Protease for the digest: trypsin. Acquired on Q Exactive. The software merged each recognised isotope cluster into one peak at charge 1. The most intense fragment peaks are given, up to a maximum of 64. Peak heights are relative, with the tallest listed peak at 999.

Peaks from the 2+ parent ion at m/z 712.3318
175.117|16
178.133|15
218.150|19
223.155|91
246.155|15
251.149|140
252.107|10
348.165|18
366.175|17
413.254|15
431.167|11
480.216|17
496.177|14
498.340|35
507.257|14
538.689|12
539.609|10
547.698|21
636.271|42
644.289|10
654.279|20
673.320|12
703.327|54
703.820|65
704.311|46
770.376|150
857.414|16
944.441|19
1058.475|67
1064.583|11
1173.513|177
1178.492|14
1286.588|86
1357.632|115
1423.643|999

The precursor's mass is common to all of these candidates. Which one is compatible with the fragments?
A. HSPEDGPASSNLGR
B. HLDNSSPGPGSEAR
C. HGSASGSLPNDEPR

B, that is, HLDNSSPGPGSEAR. Count of matched b and y ions: 2 for A, 14 for B and 2 for C.

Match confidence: confident, 99%
Fragment assignments:
  175.117 y1
  223.155 a2
  246.155 y2
  251.149 b2
  348.165 b3-H2O
  366.175 b3
  480.216 b4
  636.271 b6-H2O
  654.279 b6
  673.320 y7
  703.327 parent-H2O++
  703.820 parent-NH3++
  770.376 y8
  857.414 y9
  944.441 y10
  1058.475 y11
  1173.513 y12
  1178.492 b12
  1286.588 y13
  1423.643 parent